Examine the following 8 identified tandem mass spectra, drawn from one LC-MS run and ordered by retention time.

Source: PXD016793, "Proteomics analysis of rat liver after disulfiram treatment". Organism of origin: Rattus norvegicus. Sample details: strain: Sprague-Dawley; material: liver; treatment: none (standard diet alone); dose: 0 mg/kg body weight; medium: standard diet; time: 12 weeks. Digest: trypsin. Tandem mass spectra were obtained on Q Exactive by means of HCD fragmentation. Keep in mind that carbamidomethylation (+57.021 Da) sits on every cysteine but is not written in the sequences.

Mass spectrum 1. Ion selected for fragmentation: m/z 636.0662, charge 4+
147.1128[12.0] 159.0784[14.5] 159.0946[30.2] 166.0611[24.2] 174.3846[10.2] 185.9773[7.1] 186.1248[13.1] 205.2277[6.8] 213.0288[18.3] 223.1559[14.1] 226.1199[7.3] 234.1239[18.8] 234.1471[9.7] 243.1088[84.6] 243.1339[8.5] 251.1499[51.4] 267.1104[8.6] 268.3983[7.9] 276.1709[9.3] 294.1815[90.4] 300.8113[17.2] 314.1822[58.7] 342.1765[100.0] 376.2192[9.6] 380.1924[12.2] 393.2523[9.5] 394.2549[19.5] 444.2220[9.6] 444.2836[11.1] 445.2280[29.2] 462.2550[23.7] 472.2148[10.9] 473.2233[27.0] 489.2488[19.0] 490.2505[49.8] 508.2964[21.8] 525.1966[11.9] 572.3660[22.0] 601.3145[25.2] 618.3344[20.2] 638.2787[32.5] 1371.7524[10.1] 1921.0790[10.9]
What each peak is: 147.1128 is y(1), 234.1471 is y(2), 444.2836 is y(4), 251.1499 is b(2), 380.1924 is b(3), 638.2787 is b(5), 472.2148 is b(8)-NH3²⁺, 223.1559 is a(2)
Best hit: LHEEEPPQNM[Oxidation]KPHPSSDKPLSK
P(correct): 90%

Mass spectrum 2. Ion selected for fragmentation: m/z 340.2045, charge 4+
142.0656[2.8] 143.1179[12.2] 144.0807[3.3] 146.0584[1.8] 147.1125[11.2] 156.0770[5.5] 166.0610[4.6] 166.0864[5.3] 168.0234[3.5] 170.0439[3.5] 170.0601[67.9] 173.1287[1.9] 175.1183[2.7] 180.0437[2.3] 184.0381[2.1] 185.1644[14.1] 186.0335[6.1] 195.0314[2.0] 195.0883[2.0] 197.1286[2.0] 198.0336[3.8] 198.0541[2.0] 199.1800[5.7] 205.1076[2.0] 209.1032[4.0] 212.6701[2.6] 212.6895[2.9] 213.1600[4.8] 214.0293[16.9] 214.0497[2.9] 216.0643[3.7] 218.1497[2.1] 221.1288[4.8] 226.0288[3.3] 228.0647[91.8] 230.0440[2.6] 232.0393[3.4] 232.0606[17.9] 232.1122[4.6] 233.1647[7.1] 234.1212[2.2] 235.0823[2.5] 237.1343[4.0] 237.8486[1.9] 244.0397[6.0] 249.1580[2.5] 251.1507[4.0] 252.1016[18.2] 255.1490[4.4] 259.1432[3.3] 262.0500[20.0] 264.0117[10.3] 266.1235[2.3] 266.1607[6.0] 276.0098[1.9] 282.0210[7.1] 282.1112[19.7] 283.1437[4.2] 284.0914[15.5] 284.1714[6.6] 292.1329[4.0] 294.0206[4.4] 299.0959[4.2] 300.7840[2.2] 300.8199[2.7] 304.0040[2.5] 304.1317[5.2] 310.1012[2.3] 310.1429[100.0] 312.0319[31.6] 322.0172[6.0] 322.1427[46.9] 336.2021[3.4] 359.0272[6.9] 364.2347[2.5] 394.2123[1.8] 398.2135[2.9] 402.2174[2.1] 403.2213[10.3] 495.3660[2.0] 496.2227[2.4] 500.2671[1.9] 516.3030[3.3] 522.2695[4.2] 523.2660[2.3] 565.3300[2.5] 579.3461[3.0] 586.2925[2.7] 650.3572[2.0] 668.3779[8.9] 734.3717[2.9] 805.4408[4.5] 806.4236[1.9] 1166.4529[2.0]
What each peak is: 147.1125 is y(1), 284.1714 is y(2), 668.3779 is y(6), 805.4408 is y(7), 403.2213 is y(7)²⁺, 516.3030 is y(9)²⁺, 266.1607 is y(2)-H2O, 650.3572 is y(6)-H2O, 394.2123 is y(7)-H2O²⁺
Best hit: GGLVLIHGEVVHK
P(correct): 90%

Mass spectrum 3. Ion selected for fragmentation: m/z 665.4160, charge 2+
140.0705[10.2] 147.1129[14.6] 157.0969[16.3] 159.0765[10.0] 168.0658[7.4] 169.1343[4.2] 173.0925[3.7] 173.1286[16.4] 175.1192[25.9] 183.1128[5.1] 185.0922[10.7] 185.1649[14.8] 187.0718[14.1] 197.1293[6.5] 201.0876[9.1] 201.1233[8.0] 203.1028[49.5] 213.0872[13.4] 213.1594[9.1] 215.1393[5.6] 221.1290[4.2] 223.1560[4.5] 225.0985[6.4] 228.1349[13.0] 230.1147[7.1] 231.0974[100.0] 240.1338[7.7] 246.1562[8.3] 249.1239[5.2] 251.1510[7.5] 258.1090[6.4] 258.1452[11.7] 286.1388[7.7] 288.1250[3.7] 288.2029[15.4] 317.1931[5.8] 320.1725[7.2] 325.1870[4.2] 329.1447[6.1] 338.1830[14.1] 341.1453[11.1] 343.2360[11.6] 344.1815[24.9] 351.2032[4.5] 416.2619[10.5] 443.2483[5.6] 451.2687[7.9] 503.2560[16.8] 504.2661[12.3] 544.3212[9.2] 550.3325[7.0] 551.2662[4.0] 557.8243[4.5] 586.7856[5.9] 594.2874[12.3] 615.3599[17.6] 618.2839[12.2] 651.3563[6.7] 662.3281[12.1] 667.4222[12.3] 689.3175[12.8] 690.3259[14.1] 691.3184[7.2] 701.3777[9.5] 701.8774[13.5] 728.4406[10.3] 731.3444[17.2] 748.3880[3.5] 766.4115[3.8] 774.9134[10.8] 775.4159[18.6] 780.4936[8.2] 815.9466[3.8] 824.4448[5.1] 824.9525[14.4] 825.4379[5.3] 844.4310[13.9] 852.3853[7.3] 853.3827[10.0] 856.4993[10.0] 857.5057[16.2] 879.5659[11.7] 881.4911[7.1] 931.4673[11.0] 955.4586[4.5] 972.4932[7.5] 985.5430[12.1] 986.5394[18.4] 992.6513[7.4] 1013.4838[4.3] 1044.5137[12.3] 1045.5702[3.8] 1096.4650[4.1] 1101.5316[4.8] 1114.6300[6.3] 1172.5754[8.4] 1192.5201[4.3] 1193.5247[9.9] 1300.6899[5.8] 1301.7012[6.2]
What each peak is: 147.1129 is y(1), 343.2360 is y(3), 667.4222 is y(6), 780.4936 is y(7), 879.5659 is y(8), 992.6513 is y(9), 201.1233 is b(2), 338.1830 is b(3), 451.2687 is b(4), 550.3325 is b(5), 183.1128 is b(2)-H2O, 320.1725 is b(3)-H2O, 173.1286 is a(2)
Best hit: ISHLVLPVQPVK
P(correct): 90%
Likely also present: TEIVFTGEKEQLAQAVAR (3+), giving 175.1192 is y(1), 231.0974 is b(2), 246.1562 is y(2), 344.1815 is b(3), 416.2619 is y(4), 443.2483 is b(4), 544.3212 is y(5), 615.3599 is y(6), 728.4406 is y(7), 748.3880 is b(7), 856.4993 is y(8), 985.5430 is y(9)

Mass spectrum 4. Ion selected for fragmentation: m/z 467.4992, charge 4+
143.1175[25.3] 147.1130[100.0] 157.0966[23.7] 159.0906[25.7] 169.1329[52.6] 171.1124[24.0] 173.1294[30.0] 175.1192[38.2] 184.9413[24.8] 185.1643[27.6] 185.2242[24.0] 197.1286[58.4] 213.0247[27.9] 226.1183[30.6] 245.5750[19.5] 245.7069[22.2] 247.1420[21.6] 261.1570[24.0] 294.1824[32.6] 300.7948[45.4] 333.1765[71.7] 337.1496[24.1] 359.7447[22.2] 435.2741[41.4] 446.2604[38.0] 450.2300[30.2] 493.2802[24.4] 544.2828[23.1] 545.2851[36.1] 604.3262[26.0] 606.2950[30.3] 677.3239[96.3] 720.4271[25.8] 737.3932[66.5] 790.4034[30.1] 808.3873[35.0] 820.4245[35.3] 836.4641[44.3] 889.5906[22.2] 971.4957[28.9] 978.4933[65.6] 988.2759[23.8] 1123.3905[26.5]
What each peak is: 147.1130 is y(1), 333.1765 is y(3), 446.2604 is y(4), 606.2950 is y(5), 677.3239 is y(6), 790.4034 is y(7), 808.3873 is b(8), 978.4933 is b(10), 604.3262 is b(6)-H2O
Best hit: VNHALSEGLGVIACIGEK
P(correct): 90%

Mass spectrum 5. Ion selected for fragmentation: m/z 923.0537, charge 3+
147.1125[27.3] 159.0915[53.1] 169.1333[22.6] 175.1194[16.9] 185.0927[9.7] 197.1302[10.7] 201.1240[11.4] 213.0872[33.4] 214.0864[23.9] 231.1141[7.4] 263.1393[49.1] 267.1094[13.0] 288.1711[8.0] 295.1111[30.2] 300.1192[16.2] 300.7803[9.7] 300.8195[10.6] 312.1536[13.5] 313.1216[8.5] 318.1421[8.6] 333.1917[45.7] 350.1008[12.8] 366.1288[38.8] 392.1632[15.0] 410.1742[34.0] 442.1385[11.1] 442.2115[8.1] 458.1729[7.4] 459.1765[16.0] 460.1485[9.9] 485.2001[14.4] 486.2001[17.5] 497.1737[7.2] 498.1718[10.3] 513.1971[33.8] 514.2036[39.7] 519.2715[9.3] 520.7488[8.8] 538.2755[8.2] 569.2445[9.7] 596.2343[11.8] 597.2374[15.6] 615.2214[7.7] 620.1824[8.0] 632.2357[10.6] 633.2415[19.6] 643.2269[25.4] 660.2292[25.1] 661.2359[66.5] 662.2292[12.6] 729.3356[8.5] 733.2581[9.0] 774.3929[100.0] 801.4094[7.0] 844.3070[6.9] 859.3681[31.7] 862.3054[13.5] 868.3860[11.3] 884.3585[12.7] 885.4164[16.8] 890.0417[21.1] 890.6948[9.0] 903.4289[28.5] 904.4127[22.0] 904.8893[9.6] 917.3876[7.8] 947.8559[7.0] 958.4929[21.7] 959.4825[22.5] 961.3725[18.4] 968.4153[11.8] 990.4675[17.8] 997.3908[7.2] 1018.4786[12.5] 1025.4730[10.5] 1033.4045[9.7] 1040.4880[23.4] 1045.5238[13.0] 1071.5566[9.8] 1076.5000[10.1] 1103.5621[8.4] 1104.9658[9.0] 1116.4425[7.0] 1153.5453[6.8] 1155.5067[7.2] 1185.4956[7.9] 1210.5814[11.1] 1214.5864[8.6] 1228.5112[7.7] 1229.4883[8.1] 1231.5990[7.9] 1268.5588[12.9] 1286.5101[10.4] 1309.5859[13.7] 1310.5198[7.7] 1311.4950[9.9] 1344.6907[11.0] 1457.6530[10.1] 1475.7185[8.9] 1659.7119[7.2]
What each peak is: 147.1125 is y(1), 333.1917 is y(2), 519.2715 is y(3), 774.3929 is y(6), 903.4289 is y(7), 1040.4880 is y(8), 520.7488 is y(8)²⁺, 1210.5814 is y(10), 1457.6530 is y(12), 729.3356 is y(12)²⁺, 1659.7119 is y(14), 968.4153 is y(16)²⁺, 1104.9658 is y(18)²⁺, 1228.5112 is y(20)²⁺, 197.1302 is b(2), 312.1536 is b(3), 961.3725 is b(8), 1310.5198 is b(11), 997.3908 is b(17)²⁺, 885.4164 is y(7)-H2O, 169.1333 is a(2), 917.3876 is precursor-NH3³⁺, 300.1192 is int PDS, 460.1485 is int PDSC, 620.1824 is int PDSCC, 733.2581 is int PDSCCL, 159.0915 is immonium W
Best hit: VPDSCCLEFSDSCGLHEPGTWWK
P(correct): 90%

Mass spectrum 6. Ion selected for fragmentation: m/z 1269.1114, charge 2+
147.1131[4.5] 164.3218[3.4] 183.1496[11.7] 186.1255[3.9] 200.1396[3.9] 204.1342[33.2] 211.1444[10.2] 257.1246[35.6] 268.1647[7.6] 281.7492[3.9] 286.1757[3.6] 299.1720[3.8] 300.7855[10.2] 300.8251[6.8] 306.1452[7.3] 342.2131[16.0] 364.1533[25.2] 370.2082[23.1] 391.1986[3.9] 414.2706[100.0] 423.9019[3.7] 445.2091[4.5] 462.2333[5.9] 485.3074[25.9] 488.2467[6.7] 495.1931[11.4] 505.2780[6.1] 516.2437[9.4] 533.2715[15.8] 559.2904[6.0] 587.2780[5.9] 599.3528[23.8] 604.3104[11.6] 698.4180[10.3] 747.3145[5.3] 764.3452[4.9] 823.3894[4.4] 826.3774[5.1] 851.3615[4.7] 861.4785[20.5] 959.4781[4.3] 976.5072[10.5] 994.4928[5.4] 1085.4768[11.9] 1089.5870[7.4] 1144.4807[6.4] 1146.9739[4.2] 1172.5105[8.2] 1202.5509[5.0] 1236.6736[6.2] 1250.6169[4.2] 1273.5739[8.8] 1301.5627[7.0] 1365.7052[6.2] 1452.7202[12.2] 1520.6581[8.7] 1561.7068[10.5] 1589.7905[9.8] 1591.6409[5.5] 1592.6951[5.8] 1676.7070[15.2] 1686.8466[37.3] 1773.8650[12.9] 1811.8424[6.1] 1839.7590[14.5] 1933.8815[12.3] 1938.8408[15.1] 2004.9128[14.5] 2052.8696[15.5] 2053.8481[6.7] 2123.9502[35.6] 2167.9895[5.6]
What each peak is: 147.1131 is y(1), 204.1342 is y(2), 414.2706 is y(4), 485.3074 is y(5), 599.3528 is y(6), 698.4180 is y(7), 861.4785 is y(8), 976.5072 is y(9), 1089.5870 is y(10), 1236.6736 is y(11), 1365.7052 is y(12), 1452.7202 is y(13), 1589.7905 is y(14), 1686.8466 is y(15), 1773.8650 is y(16), 1933.8815 is y(17), 2004.9128 is y(18), 2167.9895 is y(19), 257.1246 is b(3), 370.2082 is b(4), 533.2715 is b(5), 604.3104 is b(6), 764.3452 is b(7), 851.3615 is b(8), 1085.4768 is b(10), 1172.5105 is b(11), 1301.5627 is b(12), 1561.7068 is b(14), 1676.7070 is b(15), 1938.8408 is b(17), 2123.9502 is b(19), 959.4781 is y(9)-NH3, 516.2437 is b(5)-NH3, 587.2780 is b(6)-NH3, 747.3145 is b(7)-NH3, 342.2131 is a(4), 505.2780 is a(5), 183.1496 is int PI-CO, 211.1444 is int PI, 268.1647 is int PIG, 299.1720 is int ANL, 391.1986 is int NLY, 462.2333 is int ANLY
Best hit: AANLYACSPHSEFLDYVNAPIGK
P(correct): 99%

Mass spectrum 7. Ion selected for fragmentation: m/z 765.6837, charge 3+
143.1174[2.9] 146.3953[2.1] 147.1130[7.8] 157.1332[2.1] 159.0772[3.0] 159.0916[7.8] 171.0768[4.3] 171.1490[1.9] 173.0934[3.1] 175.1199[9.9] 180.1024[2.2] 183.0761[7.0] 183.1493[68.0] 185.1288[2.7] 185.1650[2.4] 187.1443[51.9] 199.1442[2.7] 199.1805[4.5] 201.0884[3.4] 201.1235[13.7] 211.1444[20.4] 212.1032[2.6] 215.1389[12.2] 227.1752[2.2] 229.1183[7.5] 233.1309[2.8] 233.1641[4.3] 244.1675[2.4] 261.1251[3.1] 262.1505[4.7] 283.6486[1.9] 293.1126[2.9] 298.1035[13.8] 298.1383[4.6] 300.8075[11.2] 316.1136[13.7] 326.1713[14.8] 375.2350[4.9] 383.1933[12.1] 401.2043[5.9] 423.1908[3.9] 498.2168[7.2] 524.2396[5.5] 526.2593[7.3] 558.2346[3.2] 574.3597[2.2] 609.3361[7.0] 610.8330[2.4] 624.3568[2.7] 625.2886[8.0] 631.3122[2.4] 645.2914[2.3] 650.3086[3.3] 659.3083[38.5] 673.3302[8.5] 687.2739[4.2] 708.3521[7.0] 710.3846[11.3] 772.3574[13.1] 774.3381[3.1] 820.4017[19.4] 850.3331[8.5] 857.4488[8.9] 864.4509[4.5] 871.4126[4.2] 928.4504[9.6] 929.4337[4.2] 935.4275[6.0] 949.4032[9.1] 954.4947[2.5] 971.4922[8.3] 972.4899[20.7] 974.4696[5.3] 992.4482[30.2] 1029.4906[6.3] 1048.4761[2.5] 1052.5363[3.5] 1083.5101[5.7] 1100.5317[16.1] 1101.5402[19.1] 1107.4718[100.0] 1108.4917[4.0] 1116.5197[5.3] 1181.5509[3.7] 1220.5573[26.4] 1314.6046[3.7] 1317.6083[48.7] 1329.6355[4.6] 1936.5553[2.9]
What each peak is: 147.1130 is y(1), 423.1908 is y(3), 212.1032 is y(3)²⁺, 524.2396 is y(4), 625.2886 is y(5), 772.3574 is y(6), 871.4126 is y(7), 928.4504 is y(8), 1029.4906 is y(9), 1116.5197 is y(10), 864.4509 is y(8)-CH4SO
Best hit: RGDAGAEYVMESTGVFTTM[Oxidation]EK
P(correct): 90%
Likely also present: TIPIDGDFFSYTR (2+), giving 175.1199 is y(1), 215.1389 is b(2), 526.2593 is y(4), 673.3302 is y(5), 820.4017 is y(6), 935.4275 is y(7), 992.4482 is y(8), 1107.4718 is y(9), 1220.5573 is y(10), 1317.6083 is y(11)

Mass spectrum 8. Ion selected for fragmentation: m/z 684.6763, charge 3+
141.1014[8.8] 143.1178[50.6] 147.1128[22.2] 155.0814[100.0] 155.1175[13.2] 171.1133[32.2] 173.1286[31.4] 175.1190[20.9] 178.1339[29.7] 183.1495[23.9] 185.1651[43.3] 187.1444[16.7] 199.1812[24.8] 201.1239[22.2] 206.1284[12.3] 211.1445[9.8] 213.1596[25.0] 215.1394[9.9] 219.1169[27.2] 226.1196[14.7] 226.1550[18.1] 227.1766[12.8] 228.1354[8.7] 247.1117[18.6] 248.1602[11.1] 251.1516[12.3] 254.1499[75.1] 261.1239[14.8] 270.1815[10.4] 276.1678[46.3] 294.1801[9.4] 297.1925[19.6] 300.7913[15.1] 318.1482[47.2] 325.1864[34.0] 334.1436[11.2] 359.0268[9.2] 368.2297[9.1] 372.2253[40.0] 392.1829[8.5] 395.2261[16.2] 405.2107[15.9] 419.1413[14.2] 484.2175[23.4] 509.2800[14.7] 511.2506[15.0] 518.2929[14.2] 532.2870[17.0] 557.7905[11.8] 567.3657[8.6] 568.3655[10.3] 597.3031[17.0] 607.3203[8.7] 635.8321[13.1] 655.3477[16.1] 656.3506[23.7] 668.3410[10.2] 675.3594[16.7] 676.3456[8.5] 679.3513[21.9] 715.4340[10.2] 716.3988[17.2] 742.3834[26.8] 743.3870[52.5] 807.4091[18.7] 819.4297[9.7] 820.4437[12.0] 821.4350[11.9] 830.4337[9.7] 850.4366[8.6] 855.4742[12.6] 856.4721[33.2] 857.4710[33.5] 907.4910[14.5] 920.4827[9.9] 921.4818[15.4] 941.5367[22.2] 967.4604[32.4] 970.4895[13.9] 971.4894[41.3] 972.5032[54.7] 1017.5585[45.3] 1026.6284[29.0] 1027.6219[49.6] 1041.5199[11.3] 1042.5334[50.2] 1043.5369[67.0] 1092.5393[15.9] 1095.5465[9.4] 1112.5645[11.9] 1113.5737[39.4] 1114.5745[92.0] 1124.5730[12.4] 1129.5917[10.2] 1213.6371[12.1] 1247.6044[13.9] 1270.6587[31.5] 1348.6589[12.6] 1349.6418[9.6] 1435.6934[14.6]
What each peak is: 147.1128 is y(1), 248.1602 is y(2), 395.2261 is y(3), 532.2870 is y(4), 679.3513 is y(5), 807.4091 is y(6), 920.4827 is y(7), 1017.5585 is y(8), 509.2800 is y(8)²⁺, 1247.6044 is y(10), 1348.6589 is y(11), 1435.6934 is y(12), 171.1133 is b(2), 318.1482 is b(3), 1114.5745 is y(9)-H2O, 557.7905 is y(9)-H2O²⁺, 254.1499 is b(3)-CH4SO, 143.1178 is a(2)
Best hit: GLM[Oxidation]VSLSTDDPLQFHFTK
P(correct): 99%